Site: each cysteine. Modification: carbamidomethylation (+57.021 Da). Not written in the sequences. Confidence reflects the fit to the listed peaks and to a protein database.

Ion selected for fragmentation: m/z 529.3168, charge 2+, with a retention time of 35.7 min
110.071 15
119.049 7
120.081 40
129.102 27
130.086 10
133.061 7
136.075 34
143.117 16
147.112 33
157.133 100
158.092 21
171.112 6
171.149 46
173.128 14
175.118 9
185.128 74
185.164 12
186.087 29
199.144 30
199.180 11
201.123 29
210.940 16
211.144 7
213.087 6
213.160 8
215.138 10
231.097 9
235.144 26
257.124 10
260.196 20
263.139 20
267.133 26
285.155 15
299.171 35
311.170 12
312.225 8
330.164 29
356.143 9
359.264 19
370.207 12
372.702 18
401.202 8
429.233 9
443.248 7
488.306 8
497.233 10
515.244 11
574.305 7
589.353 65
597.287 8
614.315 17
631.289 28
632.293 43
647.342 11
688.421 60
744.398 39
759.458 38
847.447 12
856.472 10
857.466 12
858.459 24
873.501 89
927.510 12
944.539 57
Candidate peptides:
1) IANAVTEVIK - high, 99%
PTMs: none
Theoretical neutral mass: 1056.6179 Da
Share of listed intensity explained: 61%
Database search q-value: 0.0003
Observed mass: 1056.619 Da
Residues the ladder does not order: none
Peak annotations: 147.112: y1 +K | 260.196: y2 +I | 359.264: y3 +V | 488.306: y4 +E | 589.353: y5 +T | 688.421: y6 +V | 759.458: y7 +A | 873.501: y8 +N | 944.539: y9 +A | 185.128: b2 +IA | 299.171: b3 +N | 370.207: b4 +A | 129.102: y1-H2O | 130.086: y1-NH3 | 856.472: y8-NH3 | 927.510: y9-NH3 | 157.133: a2 | 143.117: internal-AV-CO | 158.092: internal-AN-CO | 171.112: internal-AV | 173.128: internal-VT-CO | 185.164: internal-VI-CO | 186.087: internal-AN | 201.123: internal-VT | 213.087: internal-TE-H2O | 213.160: internal-VI | 231.097: internal-TE | 257.124: internal-ANA | 285.155: internal-NAV | 330.164: internal-VTE | 401.202: internal-AVTE | 429.233: internal-VTEV | 443.248: internal-TEVI

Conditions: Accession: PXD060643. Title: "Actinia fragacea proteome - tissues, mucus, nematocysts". Taxon: Actinia fragacea. Digestion of the proteins employed trypsin. Acquired on Q Exactive HF.